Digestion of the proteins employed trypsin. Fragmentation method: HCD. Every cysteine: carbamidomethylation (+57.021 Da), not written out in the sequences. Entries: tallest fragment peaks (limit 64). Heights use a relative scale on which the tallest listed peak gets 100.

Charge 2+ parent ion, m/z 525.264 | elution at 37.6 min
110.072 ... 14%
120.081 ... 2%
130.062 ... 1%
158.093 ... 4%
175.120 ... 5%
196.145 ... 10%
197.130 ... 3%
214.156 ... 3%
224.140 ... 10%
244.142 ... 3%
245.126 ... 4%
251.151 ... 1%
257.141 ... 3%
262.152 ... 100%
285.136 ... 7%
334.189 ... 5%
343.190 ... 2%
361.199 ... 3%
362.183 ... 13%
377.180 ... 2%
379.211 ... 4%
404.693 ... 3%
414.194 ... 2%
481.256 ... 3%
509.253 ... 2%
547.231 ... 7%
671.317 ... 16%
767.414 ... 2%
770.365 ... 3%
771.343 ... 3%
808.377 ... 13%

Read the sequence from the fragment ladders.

Precursor neutral mass is 1048.513 Da (m/z 525.264, charge state 2+).

For the y series, read from the C-terminus and start from water plus a proton (19.018):
y1 175.120: +156.102 = R
y2 262.152: +87.032 = S
y3 377.180: +115.028 = D
y5 671.317: +294.137 = perhaps F + F
y6 808.377: +137.060 = H
Delta (MH+ - last y): 241.14 = possibly L/I + Q (order not shown)

From these steps alone: {241.14}H{294.137}DSR.

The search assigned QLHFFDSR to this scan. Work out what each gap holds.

241.14 = QL (calculated 241.143)
294.137 = FF (calculated 294.137)
Its calculated mass is 1048.509 Da, and the precursor gives 1048.513.

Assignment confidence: 99%
Ion assignments: 110.072 (H immonium), 120.081 (F immonium), 158.093 (y1-NH3), 175.120 (y1), 214.156 (a2), 224.140 (b2-H2O), 244.142 (y2-H2O), 245.126 (y2-NH3), 251.151 (internal LH), 257.141 (internal HF-CO), 262.152 (y2), 285.136 (internal HF), 361.199 (b3-H2O), 362.183 (b3-NH3), 377.180 (y3), 379.211 (b3), 404.693 (y6++), 509.253 (b4-NH3), 547.231 (internal HFFD), 671.317 (y5), 770.365 (b6-H2O), 771.343 (b6-NH3), 808.377 (y6)